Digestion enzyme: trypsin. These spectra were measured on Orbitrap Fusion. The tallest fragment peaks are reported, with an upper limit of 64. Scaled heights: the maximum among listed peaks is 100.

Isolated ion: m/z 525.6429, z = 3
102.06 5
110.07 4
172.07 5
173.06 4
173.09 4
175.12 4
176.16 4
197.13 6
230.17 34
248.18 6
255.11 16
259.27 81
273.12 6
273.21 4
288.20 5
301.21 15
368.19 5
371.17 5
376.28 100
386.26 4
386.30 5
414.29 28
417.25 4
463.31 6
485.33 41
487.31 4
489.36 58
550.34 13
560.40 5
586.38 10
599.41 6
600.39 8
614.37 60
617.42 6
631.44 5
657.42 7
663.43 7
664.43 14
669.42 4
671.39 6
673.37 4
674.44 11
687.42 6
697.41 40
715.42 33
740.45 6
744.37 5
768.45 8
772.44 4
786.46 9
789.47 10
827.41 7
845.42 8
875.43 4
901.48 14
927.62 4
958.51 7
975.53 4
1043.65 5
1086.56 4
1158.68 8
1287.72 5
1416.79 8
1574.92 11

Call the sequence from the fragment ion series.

In neutral form, the 3+ precursor at m/z 525.6429 has a mass of 1573.907 Da.

With water plus a proton (19.018) as the starting point, the y ladder from the C-terminus reads:
y1 376.28: +357.26 = K(+229.16)
y2 489.36: +113.08 = L/I
y3 617.42: +128.06 = Q
y4 674.44: +57.02 = G
y5 789.47: +115.03 = a gap consistent with D
Last y ion to MH+: 785.44 = a gap, not read here

b ladder from the N-terminus, baseline proton = 1.007:
b1 301.21: +300.20 = A with the terminal +229.16
b2 414.29: +113.08 = L/I
b3 485.33: +71.04 = A
b4 614.37: +129.04 = E
b5 715.42: +101.05 = T
b6 786.46: +71.04 = A
b7 901.48: +115.02 = a gap consistent with D
b8 958.51: +57.03 = G
b9 1086.56: +128.05 = Q
Subtract the last b ion from the whole peptide (MH+, less water): 470.34 = a gap (could be K(+229.16) + L/I, in either order)

These singly charged ions give only part of the sequence: (+229.16)-ALAETA[gap 115.02]GQLK(+229.16). L = Leu or Ile.

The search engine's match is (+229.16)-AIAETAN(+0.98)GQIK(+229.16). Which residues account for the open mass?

115.02 Da is N(+0.98), whose residues add up to 115.027.
The peptide's calculated mass is 1573.908 Da.

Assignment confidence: 99%
Labelled peaks:
y1: 376.28
y2: 489.36
y3: 617.42
y4: 674.44
y5: 789.47
b1: 301.21
b2: 414.29
b3: 485.33
b4: 614.37
b5: 715.42
b6: 786.46
b7: 901.48
b8: 958.51
b9: 1086.56
y3-18: 599.41
y3-17: 600.39
y4-17: 657.42
y5-17: 772.44
b5-18: 697.41
b6-18: 768.45
a1: 273.21
a2: 386.30
a4: 586.38
a5: 687.42
precursor: 1574.92
internal N(+0.98)G: 173.06
internal TA: 173.09
E immonium: 102.06
whole tag: 230.17